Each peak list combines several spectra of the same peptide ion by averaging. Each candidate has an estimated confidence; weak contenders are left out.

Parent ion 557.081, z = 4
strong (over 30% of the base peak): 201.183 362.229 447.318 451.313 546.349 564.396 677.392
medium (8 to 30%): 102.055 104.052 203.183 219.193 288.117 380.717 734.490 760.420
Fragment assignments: E immonium = 102.055, M immonium = 104.052, internal ATD = 288.117, b1 = 362.229, a2 = 447.318, y1 = 451.313, b3 = 546.349, y2 = 564.396, b4 = 677.392, b5-18 = 760.420
Proposed sequence: [iTRAQ8plex]-GIAMTEATDALIGLIK[iTRAQ8plex] 90%
Calculated monoisotopic mass: 2224.2962 Da
Bonds covered: 5 of 15
Source protein: 4-hydroxy-3-methylbut-2-en-1-yl diphosphate synthase (ferredoxin), chloroplastic (ISPG, F4K0E8)
Position in protein: 713-728
Protein's organism: Arabidopsis thaliana

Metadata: Species: Arabidopsis thaliana. Which fragmentation method? HCD.